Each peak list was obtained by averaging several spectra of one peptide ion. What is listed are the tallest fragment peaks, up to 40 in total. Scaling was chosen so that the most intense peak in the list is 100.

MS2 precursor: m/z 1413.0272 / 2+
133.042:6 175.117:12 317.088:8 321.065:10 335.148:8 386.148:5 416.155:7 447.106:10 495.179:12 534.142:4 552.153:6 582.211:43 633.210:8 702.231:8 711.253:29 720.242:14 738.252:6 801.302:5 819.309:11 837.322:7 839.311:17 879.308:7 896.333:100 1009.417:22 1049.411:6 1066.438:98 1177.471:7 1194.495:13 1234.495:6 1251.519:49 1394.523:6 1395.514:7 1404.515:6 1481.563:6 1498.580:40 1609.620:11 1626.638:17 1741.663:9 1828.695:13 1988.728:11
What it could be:
#1 VSSC[Carbamidomethyl]C[Carbamidomethyl]GSVC[Carbamidomethyl]SDQSC[Carbamidomethyl]GQGLGQESC[Carbamidomethyl]C[Carbamidomethyl]R (near certain, 99%)
Molecular formula: C102H169N37O45S6 | Explained intensity: 93%
Fragment ions: 133.042 = imm. C(cam); 175.117 = y1; 321.065 = internal-C[Carbamidomethyl]C[Carbamidomethyl]; 335.148 = y2; 416.155 = b4-H2O; 495.179 = y3; 582.211 = y4; 633.210 = b6-H2O; 711.253 = y5; 720.242 = b7-H2O; 738.252 = b7; 819.309 = b8-H2O; 837.322 = b8; 839.311 = y6; 879.308 = y7-NH3; 896.333 = y7; 1009.417 = y8; 1049.411 = y9-NH3; 1066.438 = y9; 1177.471 = y10-NH3; 1194.495 = y10; 1234.495 = y11-NH3; 1251.519 = y11; 1394.523 = y12-NH3; 1395.514 = y12-NH3 13C; 1404.515 = prec-NH3²⁺; 1481.563 = y13-NH3; 1498.580 = y13; 1609.620 = y14-NH3; 1626.638 = y14; 1741.663 = y15; 1828.695 = y16; 1988.728 = y17

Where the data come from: In terms of species, the sample is from Homo sapiens. MS/MS fragmentation: HCD.